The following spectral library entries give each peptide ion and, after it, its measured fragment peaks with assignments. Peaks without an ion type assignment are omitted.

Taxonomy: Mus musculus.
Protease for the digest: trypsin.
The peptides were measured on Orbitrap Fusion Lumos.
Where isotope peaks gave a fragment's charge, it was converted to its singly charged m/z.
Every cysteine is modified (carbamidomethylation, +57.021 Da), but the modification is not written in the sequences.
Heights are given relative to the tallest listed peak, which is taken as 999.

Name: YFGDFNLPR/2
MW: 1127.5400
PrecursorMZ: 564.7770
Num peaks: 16
120.081 299 Imm-F
136.076 677 Imm-Y
175.119 67 y1
234.124 44 internal-FN-CO
255.145 81 y2-NH3
262.120 28 internal-FN
272.172 105 y2
283.145 489 a2
311.141 63 b2
320.125 31 internal-FGD
385.256 38 y3
499.301 74 y4
646.369 340 y5
761.399 80 y6
818.418 999 y7
965.489 312 y8
Certainty: high

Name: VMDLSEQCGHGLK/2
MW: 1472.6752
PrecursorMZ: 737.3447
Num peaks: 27
129.102 37 y1-H2O
147.113 62 y1
201.123 112 internal-LS
203.121 447 a2
229.118 38 internal-DL
231.116 171 b2
247.075 124 internal-MD
316.150 42 internal-DLS
317.219 110 y3
346.144 546 b3
360.159 49 internal-MDL
454.278 86 y4
511.300 124 y5
564.777 61 y10²⁺
622.292 83 y11²⁺
671.330 180 y6
687.811 108 y12²⁺
782.357 166 y7-NH3
799.389 173 y7
910.414 59 y8-H2O
928.430 278 y8
997.451 99 y9-H2O
1015.461 999 y9
1128.542 290 y10
1225.553 138 y11-H2O
1243.571 738 y11
1374.610 87 y12
Certainty: high

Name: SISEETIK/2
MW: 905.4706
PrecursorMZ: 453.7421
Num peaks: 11
129.102 69 y1-H2O
130.086 40 y1-NH3
147.113 104 y1
173.129 999 a2
201.124 105 b2
260.198 81 y2
346.126 74 internal-SEE
361.246 71 y3
447.174 146 internal-SEET
490.289 68 y4
706.364 463 y6
Certainty: high